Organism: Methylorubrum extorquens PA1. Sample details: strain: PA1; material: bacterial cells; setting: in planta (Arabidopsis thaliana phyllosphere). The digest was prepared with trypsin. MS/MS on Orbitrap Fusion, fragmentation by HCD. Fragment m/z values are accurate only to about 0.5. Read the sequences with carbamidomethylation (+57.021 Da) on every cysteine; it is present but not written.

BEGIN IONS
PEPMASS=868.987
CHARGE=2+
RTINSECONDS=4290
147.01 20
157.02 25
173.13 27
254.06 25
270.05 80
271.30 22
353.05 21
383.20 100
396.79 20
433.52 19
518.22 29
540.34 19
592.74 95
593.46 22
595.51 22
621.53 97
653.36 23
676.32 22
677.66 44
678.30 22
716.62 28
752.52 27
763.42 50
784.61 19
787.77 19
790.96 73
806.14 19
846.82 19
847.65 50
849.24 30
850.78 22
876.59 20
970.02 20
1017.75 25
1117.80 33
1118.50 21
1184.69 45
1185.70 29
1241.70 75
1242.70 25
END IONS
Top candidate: (+43.01)-IILLGPPGAGKGTQSER
Est. probability: 40%
Assignments: 1184.69: y12, 592.74: y12 2+, 1241.70: y13, 621.53: y13 2+, 678.30: y14 2+, 790.96: y16 2+, 157.02: b1, 270.05: b2, 383.20: b3, 1117.80: b12, 1185.70: y12 isotope, 1242.70: y13 isotope